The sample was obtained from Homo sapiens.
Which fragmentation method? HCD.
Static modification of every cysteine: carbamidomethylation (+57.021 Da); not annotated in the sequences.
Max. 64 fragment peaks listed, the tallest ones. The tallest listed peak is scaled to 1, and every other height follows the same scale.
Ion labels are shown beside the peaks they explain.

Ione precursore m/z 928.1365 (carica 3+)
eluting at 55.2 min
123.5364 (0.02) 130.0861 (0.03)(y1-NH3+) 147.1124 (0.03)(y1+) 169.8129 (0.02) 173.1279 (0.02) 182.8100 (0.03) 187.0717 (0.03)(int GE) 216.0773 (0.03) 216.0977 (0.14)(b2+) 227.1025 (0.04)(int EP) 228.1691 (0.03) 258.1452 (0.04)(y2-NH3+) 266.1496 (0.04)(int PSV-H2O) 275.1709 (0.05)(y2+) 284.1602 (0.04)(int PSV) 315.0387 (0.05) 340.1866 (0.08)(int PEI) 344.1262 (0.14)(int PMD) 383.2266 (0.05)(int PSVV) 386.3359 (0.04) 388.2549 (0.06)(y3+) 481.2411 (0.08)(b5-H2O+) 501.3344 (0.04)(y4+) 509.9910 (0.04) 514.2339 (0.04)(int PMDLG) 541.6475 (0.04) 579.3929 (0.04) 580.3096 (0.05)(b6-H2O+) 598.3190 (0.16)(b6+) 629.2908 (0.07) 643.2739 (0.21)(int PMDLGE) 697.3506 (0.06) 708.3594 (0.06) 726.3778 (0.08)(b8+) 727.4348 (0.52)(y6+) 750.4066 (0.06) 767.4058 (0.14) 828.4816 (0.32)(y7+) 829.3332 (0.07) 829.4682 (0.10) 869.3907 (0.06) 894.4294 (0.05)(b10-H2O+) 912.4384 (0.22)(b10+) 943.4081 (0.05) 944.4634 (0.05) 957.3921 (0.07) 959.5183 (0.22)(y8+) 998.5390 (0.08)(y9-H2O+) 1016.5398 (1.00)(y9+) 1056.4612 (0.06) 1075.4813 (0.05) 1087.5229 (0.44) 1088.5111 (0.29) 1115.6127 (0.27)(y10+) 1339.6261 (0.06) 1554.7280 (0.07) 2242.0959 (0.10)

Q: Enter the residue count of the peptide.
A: Its length is 27 residues.

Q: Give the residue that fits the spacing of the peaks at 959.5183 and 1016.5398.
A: The difference is 57.0215, which corresponds to glycine (G), residue mass 57.0215.

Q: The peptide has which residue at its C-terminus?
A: K (lysine).

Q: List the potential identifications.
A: SQPSVVGAGEPMDLGELVGMTPEIIQK, high, 99%

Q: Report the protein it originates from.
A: Pre-mRNA-processing factor 19 (PRPF19, Q9UMS4), residues 149 to 175.

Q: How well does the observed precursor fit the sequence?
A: Error in ppm: -1.9 (calculated m/z 928.1382).

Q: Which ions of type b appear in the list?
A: b2, b6, b8 and b10.